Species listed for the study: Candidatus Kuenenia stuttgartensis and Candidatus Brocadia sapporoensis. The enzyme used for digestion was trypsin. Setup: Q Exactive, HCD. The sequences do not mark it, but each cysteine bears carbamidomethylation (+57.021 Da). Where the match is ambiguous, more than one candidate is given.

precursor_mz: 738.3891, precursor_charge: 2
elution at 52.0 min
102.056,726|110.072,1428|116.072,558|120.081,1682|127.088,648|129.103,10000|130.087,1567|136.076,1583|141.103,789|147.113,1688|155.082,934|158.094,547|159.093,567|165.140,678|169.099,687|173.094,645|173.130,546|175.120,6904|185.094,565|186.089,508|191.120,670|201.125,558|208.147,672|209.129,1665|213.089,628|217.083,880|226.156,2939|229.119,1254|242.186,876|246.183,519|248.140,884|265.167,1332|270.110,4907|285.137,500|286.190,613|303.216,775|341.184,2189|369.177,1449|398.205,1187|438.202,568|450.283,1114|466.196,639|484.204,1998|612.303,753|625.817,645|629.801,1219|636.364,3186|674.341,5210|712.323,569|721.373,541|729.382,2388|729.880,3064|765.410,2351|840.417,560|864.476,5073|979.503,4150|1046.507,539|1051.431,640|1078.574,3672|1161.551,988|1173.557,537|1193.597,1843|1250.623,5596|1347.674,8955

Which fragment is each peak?
y11	1347.674
y1	175.120
y10	1250.623
y11++	674.341
y6	864.476
PGD internal	270.110
y7	979.503
y8	1078.574
y4	636.364
precursor-NH3++	729.880
b2	226.156
precursor-H2O++	729.382
y5	765.410
PGDVD internal	484.204
y9	1193.597
F immonium	120.081
b2-NH3	209.129
PGDV internal	369.177
b3-H2O	265.167
VE internal	229.119
b4	398.205
y3	450.283
PG internal	155.082
y2	303.216
b6	612.303
E immonium	102.056
b2-H2O	208.147
PG-CO internal	127.088
y10++	625.817
y2-NH3	286.190
W immonium	159.093
b8	840.417
VE-CO internal	201.125
y1-NH3	158.094
b10	1173.557

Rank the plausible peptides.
{"KPGDVDVEWFKR": "99%"}

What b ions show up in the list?
b2, b4, b6, b8 and b10.

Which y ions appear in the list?
y1, y2, y3, y4, y5, y6, y7, y8, y9, y10 and y11.